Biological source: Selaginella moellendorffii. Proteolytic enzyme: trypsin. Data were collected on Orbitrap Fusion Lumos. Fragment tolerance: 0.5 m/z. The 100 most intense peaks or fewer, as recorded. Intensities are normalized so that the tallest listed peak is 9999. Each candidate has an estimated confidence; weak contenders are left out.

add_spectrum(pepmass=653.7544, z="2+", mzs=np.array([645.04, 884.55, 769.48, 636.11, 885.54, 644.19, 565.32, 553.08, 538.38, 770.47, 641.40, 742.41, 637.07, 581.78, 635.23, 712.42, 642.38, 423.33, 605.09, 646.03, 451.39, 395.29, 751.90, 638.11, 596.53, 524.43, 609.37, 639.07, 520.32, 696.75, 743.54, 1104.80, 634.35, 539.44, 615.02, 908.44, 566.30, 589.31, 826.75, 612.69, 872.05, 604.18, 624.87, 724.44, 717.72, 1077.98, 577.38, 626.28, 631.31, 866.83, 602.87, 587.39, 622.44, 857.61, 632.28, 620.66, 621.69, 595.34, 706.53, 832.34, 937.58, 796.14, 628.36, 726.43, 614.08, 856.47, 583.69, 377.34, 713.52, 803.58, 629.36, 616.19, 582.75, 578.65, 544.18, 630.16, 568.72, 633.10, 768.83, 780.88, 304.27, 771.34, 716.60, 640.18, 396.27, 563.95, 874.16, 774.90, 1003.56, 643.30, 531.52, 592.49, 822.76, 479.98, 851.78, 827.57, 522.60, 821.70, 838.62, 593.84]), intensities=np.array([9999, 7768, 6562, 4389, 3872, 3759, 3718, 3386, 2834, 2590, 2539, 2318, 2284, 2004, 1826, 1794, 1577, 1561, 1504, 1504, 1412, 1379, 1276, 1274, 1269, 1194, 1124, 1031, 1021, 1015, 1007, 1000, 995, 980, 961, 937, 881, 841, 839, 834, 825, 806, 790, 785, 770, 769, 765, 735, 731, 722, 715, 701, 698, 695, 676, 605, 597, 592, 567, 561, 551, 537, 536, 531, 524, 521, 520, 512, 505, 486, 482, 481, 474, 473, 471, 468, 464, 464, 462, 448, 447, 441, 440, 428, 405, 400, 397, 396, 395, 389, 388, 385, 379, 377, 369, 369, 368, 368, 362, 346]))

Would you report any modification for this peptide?
Yes. Modification(s): oxidation on M9.

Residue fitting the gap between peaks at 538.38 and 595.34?
Measured gap 56.96 versus residue mass 57.02: a match to glycine (G).

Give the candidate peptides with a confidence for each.
DSGYDGFNM(ox)ER
Est. probability: 0.99

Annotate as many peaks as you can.
304.27: y_2
451.39: y_3
565.32: y_4
712.42: y_5
769.48: y_6
884.55: y_7
524.43: y_8^2+
553.08: y_9^2+
596.53: y_10^2+
423.33: b_4
538.38: b_5
595.34: b_6
742.41: b_7
856.47: b_8
1003.56: b_9
520.32: b_5-H2O
577.38: b_6-H2O
724.44: b_7-H2O
395.29: a_4
645.04: precursor-H2O^2+
539.44: b_5 isotope
566.30: y_4 isotope
713.52: y_5 isotope
743.54: b_7 isotope
770.47: y_6 isotope
885.54: y_7 isotope

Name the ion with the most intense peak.
The peak at m/z 645.04 comes from precursor-H2O^2+, that is, the whole peptide after loss of water.